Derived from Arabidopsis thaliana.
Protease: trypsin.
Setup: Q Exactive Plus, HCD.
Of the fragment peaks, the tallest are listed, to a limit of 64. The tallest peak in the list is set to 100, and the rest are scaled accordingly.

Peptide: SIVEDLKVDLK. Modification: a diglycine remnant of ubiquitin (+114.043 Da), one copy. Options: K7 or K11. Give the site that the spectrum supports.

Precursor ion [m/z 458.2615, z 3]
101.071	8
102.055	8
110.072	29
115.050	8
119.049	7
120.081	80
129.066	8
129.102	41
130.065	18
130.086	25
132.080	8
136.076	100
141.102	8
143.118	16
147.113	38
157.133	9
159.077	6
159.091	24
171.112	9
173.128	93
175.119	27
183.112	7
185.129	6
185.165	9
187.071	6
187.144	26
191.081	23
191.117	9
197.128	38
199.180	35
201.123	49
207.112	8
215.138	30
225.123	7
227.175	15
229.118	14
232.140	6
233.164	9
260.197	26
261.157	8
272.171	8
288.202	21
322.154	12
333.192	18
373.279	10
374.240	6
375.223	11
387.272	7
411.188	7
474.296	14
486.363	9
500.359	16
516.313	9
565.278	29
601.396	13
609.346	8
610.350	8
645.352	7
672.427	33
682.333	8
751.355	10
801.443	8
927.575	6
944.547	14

The modification is placed on K7, which gives SIVEDLK(gg)VDLK. y1 at 147.113, y2 at 260.197 and y4 at 474.296 will fit K7 but will not fit K11.

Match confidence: very high, 99%
Matched peaks: 102.055 [E immonium], 129.102 [y1-H2O], 130.086 [y1-NH3], 147.113 [y1], 173.128 [a2], 183.112 [b2-H2O], 201.123 [b2], 260.197 [y2], 375.223 [y3], 474.296 [y4], 944.547 [y7]